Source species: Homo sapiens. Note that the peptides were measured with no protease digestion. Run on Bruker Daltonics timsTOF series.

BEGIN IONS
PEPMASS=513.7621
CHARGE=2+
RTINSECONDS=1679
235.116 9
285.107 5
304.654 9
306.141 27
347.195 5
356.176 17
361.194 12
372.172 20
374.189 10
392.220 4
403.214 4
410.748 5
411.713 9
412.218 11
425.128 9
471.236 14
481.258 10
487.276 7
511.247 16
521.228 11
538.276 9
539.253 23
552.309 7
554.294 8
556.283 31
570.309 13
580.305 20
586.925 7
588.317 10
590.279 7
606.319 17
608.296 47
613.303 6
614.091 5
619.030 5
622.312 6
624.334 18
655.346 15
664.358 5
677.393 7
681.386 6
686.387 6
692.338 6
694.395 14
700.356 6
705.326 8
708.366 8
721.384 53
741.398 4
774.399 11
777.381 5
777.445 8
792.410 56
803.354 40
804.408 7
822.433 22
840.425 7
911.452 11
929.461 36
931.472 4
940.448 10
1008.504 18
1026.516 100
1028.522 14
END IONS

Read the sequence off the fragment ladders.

Precursor m/z 513.7621 at 2+ works out to 1025.510 Da neutral mass.

Here is the y series, read from the C-terminus and starting from water plus a proton (19.018):
y2 306.141: +287.123 = a gap (could be M + R, or T + W, in either order)
y4 556.283: +250.142 = a gap (could be H + L/I, in either order)
y5 655.346: +99.063 = V
y6 792.410: +137.064 = H
y7 929.461: +137.051 = H
Beyond the last y ion, up to the whole peptide (MH+): 97.06 = P

We read the b series from the N-terminus, starting from a proton (1.007):
b2 235.116: +234.109 = a gap (could be A + Y, or F + S, or H + P, in either order)
b3 372.172: +137.056 = H
b4 471.236: +99.064 = V
b5 608.296: +137.060 = H
b6 721.384: +113.088 = L/I
b7 822.433: +101.049 = T
From the last b ion to the whole peptide (MH+, less water): 186.07 = W

The matched sequence, PHHVHLTW, has a theoretical mass of 1025.520 Da. These steps cannot tell L from I.

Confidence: very high
Peak identities:
1026.52: p
792.41: y6
721.38: b6
608.30: b5
929.46: y7
556.28: y4
306.14: y2
822.43: b7
372.17: b3
580.31: a5
511.25: HHVH internal
655.35: y5
471.24: b4
361.19: b6++
911.45: y7-H2O
774.40: y6-H2O
374.19: HHV internal
304.65: b5++
538.28: y4-H2O
235.12: b2
411.71: b7++
590.28: b5-H2O
487.28: HVHL internal
804.41: b7-H2O